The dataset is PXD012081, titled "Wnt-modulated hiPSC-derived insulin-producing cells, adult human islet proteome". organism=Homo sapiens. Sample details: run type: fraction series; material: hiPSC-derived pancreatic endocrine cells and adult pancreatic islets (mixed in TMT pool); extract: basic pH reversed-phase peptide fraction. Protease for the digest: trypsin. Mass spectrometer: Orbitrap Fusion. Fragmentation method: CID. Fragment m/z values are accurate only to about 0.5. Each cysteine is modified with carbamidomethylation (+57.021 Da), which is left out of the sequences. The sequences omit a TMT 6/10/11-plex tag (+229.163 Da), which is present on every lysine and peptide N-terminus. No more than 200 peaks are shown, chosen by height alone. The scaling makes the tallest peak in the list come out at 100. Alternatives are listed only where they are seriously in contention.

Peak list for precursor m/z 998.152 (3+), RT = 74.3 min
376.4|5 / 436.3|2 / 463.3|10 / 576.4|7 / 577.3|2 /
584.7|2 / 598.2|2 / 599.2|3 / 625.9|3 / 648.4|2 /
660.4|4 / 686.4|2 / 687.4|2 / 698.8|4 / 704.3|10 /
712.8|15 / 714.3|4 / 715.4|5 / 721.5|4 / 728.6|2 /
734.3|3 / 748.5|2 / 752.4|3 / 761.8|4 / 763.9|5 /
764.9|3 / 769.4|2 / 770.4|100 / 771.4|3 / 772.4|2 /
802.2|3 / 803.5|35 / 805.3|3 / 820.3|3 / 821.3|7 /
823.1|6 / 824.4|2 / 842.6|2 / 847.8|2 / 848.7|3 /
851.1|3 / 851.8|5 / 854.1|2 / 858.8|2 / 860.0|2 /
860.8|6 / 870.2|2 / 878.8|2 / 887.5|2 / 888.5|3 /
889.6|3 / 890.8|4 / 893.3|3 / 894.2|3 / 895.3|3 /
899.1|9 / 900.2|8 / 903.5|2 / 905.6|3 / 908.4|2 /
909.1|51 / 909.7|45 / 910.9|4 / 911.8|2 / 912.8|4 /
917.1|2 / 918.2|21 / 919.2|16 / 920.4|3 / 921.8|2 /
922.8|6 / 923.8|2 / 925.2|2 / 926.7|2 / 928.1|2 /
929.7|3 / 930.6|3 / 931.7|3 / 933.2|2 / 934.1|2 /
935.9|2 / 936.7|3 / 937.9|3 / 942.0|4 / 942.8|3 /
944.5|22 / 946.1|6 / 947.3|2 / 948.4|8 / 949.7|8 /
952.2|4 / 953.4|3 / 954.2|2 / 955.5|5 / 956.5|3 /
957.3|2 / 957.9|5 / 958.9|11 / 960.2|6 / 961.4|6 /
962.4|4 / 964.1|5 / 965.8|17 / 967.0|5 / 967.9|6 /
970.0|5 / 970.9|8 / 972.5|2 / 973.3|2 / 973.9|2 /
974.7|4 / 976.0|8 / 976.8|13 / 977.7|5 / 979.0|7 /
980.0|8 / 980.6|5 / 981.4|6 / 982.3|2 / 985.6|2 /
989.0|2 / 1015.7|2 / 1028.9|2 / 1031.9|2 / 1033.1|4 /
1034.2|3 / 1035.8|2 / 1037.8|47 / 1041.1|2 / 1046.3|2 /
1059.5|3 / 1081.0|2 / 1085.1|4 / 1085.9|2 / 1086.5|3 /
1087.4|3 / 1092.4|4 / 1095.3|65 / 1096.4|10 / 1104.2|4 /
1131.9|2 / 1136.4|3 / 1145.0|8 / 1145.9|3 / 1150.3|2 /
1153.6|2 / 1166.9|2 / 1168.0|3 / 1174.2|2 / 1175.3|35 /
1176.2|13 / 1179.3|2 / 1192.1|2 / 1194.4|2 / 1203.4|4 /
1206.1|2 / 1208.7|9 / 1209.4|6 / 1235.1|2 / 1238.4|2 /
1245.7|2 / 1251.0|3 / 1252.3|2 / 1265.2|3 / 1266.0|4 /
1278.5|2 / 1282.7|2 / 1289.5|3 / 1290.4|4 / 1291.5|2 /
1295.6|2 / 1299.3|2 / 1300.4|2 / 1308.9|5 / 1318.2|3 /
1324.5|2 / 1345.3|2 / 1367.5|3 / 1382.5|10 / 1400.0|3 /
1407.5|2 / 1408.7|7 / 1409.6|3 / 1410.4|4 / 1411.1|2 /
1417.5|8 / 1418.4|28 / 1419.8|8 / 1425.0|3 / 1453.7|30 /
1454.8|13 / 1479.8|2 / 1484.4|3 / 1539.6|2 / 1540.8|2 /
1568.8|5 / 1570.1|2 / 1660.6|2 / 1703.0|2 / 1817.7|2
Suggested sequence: GQSGTYGCRVEDYDAADDVQLSK [very strong, 99%]
PTMs: only the fixed ones
Formula: C120[13C]8H200N32[15N]2O46S
Share of listed intensity explained: 41%
Bonds covered: 11 of 22
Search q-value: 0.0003
Observed mass: 2991.434 Da
Order not fixed by the main ion series: G1-T5, Y6-C8, V10-E11, Y13-D14, A15-D17, S22-K23
Fragment matches: y2 at 463.3, y3 at 576.4, y4 at 704.3, y5 at 803.5, y6 at 918.2, y9 at 1175.3, y11 at 1453.7, y12 at 1568.8, y14++ at 899.1, y15++ at 976.8, b5 at 660.4, b11++ at 712.8, b12 at 1539.6, b12++ at 770.4, b14 at 1817.7, b14++ at 909.1, b17++ at 1037.8, b18++ at 1095.3, b19++ at 1145.0, y19-H2O++ or b20++ at 1208.7, y3 13C at 577.3, y9 13C at 1176.2, y11 13C at 1454.8